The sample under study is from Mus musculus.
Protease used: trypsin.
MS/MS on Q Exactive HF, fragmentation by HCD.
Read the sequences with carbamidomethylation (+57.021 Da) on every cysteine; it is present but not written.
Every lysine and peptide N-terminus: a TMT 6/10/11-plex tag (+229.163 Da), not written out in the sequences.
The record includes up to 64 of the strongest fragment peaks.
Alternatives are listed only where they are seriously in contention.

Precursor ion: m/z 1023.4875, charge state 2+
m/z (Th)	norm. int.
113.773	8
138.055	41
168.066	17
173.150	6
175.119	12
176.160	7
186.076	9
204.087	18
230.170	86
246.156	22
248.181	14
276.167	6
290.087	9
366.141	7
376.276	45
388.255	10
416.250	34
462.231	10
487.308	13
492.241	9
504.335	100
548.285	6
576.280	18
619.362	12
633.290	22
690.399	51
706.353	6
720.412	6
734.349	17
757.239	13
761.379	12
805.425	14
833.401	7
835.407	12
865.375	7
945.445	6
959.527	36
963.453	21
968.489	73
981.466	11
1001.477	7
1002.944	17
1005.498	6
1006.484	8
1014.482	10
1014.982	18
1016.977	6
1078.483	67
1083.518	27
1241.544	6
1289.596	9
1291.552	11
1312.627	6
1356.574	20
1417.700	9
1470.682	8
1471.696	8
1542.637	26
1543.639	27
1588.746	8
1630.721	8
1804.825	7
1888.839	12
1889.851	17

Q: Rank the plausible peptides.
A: WCGTTQN[+0.9840]YDADQK
Confidence in the match: high

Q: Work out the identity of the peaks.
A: [(230.170, "intact tag"), (376.276, "y(1)+"), (388.255, "a(1)+"), (416.250, "b(1)+"), (487.308, "y(2)-NH3+"), (504.335, "y(2)+"), (548.285, "a(2)+"), (576.280, "b(2)+"), (619.362, "y(3)+"), (690.399, "y(4)+"), (706.353, "a(4)+"), (734.349, "b(4)+"), (805.425, "y(5)+"), (945.445, "b(6)-H2O+"), (963.453, "b(6)+"), (968.489, "y(6)+"), (1014.482, "prec-H2O++"), (1014.982, "prec-NH3++"), (1078.483, "b(7)+"), (1083.518, "y(7)+"), (1241.544, "b(8)+"), (1312.627, "y(9)+"), (1356.574, "b(9)+"), (1470.682, "y(11)+"), (1471.696, "y(11)+ 13C"), (1542.637, "b(11)+"), (1543.639, "b(11)+ 13C"), (1630.721, "y(12)+")]